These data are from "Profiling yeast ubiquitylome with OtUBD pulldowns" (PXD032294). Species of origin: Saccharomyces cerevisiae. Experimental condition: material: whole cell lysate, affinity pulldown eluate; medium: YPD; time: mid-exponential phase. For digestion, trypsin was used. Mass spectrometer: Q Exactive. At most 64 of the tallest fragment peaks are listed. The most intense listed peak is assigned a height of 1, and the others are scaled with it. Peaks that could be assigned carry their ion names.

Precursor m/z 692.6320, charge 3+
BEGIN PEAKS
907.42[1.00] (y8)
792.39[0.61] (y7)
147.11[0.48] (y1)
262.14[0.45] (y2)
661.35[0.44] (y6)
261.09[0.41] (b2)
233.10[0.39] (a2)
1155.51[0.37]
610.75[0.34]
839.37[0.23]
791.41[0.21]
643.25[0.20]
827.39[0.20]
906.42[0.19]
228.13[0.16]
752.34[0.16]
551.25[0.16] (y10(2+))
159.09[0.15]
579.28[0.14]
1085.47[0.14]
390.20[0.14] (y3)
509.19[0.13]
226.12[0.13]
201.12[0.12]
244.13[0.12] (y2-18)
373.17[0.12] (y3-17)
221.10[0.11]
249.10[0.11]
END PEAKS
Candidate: MEEHM(ox)STLGHDMSALQDK
Match probability: 0.85
Modifications: oxidation on M5; Formula: C83H134N24O32S3; Protein: Nucleolar GTP-binding protein 1 (NOG1, Q02892); Protein's organism: Saccharomyces cerevisiae; Precursor neutral mass: 2074.874 Da